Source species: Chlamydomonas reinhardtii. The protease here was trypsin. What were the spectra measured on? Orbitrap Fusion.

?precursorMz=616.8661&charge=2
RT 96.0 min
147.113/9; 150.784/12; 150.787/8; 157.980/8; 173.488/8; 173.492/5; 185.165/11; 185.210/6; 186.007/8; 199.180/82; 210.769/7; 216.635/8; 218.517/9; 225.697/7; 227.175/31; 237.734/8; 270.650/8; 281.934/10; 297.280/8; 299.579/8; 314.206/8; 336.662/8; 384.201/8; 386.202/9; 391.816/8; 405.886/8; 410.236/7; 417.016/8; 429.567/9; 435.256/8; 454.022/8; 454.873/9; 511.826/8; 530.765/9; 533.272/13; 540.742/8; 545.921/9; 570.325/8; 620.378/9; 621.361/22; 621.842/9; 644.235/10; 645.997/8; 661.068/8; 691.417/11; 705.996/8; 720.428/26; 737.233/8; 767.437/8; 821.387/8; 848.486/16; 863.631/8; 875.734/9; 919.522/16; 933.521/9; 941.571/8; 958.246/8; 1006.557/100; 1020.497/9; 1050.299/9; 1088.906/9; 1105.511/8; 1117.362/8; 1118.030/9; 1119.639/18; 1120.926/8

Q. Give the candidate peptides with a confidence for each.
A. ILSAQVFLVDK
Estimated confidence: 99%

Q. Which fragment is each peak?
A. 147.113 (y1) | 621.361 (y5) | 720.428 (y6) | 848.486 (y7) | 919.522 (y8) | 1006.557 (y9) | 1119.639 (y10) | 227.175 (b2) | 314.206 (b3) | 199.180 (a2) | 386.202 (SAQV internal)

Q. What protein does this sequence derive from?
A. Uncharacterized protein (CHLRE_06g278086v5, A8J990), residues 62 to 72.

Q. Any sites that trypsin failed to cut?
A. None.

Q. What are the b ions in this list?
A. b2 and b3.